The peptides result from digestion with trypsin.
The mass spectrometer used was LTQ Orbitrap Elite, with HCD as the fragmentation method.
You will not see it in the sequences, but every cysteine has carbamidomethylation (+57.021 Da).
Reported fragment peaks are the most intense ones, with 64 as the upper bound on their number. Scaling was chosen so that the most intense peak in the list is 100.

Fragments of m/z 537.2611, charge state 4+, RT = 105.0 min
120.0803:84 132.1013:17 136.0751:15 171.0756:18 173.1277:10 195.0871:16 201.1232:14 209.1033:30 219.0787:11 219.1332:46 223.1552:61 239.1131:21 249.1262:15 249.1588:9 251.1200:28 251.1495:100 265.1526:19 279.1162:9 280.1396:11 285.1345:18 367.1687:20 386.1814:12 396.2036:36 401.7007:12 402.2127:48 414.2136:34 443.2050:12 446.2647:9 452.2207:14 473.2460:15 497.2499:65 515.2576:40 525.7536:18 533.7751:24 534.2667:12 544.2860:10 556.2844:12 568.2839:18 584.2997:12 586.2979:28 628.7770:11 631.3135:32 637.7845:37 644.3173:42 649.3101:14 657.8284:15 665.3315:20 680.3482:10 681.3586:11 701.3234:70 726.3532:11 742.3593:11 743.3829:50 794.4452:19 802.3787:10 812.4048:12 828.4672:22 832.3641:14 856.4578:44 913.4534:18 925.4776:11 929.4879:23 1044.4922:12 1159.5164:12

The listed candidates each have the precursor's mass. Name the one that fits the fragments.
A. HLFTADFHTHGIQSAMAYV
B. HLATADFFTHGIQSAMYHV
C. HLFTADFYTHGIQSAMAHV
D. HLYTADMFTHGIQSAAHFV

Result: D, HLYTADMFTHGIQSAAHFV. Matched b and y ions: 2 for A, 2 for B, 4 for C and 16 for D.

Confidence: confident
Peak assignments: 120.0803 = immonium F, 136.0751 = immonium Y, 195.0871 = internal HG, 209.1033 = internal AH, 223.1552 = a2, 239.1131 = internal TH, 249.1262 = b4-H2O 2+, 251.1200 = internal MF-CO, 251.1495 = b2, 265.1526 = y2, 279.1162 = internal MF, 280.1396 = internal AAH, 285.1345 = internal HF, 367.1687 = internal SAAH, 386.1814 = internal FTH, 396.2036 = b3-H2O, 402.2127 = y3, 414.2136 = b3, 443.2050 = internal FTHG, 473.2460 = y4, 497.2499 = b4-H2O, 515.2576 = b4, 533.7751 = y10 2+, 544.2860 = y5, 568.2839 = b5-H2O, 584.2997 = y11 2+, 586.2979 = b5, 628.7770 = b11-H2O 2+, 631.3135 = y6, 637.7845 = b11 2+, 649.3101 = y12-NH3 2+, 657.8284 = y12 2+, 701.3234 = b6, 742.3593 = y7-NH3, 832.3641 = b7, 929.4879 = y9